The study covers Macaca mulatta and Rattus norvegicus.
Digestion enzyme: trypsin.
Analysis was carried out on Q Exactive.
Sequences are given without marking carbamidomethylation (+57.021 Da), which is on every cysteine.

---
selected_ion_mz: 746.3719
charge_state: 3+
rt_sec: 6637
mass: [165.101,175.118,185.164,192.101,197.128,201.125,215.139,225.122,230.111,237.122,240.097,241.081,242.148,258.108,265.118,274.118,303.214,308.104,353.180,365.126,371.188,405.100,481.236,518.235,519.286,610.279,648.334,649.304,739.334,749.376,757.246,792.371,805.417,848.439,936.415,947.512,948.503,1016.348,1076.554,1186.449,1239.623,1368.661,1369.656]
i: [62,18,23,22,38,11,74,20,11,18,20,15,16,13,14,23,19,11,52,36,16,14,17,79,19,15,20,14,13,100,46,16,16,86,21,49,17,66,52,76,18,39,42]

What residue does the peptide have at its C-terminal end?
The residue is arginine (R).

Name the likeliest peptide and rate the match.
#1 ELQQELQEYEVVTESEKR, 95%

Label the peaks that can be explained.
mz,ion
175.12,y1
303.21,y2
519.29,y4
648.33,y5
749.38,y6
848.44,y7
947.51,y8
1076.55,y9
1239.62,y10
1368.66,y11
371.19,b3
225.12,b2-H2O
353.18,b3-H2O
481.24,b4-H2O
610.28,b5-H2O
215.14,a2
201.13,internal-VT
230.11,internal-QE-CO
240.10,internal-QE-H2O
242.15,internal-LQ
258.11,internal-QE
1369.66,y11 M+1

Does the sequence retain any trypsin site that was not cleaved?
missed=1; after K17.

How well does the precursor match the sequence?
The deviation from the calculated m/z of 746.3693 is +3.6 ppm.